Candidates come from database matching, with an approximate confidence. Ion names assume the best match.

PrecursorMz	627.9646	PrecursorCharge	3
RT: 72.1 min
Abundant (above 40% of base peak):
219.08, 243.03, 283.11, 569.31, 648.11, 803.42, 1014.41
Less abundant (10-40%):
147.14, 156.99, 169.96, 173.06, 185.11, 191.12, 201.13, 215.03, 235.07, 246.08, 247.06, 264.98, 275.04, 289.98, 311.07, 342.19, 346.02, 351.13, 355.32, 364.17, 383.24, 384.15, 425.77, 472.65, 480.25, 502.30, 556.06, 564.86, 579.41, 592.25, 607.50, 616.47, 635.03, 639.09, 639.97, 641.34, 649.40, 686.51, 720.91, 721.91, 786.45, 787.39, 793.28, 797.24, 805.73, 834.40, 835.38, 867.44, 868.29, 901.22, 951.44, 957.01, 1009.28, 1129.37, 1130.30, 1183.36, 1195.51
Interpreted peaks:
147.14  y1
275.04  y2
346.02  y3
867.44  y7
289.98  y7+++
786.45  y13++
311.07  b2
283.11  a2
686.51  y11++ or b11-H2O++
1129.37  b9 or y9
Shortlist: {"FYEAIEYVNMEM[+15.9949]AKK": "55%", "FYEAIEYVNM[+15.9949]EMAKK": "40%"}
These differ only in where the modification sits.
Precursor neutral mass: 1880.872 Da

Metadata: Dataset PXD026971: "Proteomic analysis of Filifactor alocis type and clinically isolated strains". The sample derives from Filifactor alocis. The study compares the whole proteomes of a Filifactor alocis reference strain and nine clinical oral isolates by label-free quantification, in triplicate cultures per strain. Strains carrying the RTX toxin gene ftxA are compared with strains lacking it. Sample conditions: material: cells; medium: fastidious anaerobe agar; time: 3 days; extract: tryptic digest (PreOmics iST). The peptides come from proteins digested with trypsin. Fragment spectra were generated by HCD and measured on Orbitrap Fusion. Fragment m/z values are accurate only to about 0.5.